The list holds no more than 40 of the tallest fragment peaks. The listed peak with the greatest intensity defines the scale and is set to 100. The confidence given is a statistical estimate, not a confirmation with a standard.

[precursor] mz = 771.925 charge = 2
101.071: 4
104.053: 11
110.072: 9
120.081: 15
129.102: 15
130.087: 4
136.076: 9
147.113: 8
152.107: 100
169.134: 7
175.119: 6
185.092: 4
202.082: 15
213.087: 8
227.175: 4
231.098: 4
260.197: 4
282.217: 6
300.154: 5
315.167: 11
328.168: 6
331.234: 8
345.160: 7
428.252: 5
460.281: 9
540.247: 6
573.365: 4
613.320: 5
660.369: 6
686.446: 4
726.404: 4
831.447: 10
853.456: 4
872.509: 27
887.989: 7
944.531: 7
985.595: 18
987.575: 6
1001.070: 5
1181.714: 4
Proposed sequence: ETMK(+68.03)LGELLEALK
How sure: very high, 99%
PTMs: crotonylation on K4
Explained intensity: 35%
Protein match: 2-oxoglutarate dehydrogenase E1 component (sucA, P0AFG5)
Residues: 149-161
Protein's organism: Escherichia coli
Order not fixed by the main ion series: E1-T2, G6-E7
Interpreted peaks:
147.113,y1
260.197,y2
331.234,y3
460.281,y4
573.365,y5
686.446,y6
872.509,y8
985.595,y9
1181.714,y10
231.098,b2
129.102,y1-H2O
130.087,y1-NH3
213.087,b2-H2O
540.247,b4-H2O
300.154,internal LGE
104.053,imm M

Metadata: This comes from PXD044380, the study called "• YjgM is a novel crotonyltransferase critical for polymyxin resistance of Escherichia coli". Sample from Escherichia coli. The sample: material: whole-cell protein; genotype: wild type; extract: crotonyl-lysine peptide enrichment. Protease used: trypsin. Mass spectrometer: Q Exactive. Fragmentation method: HCD.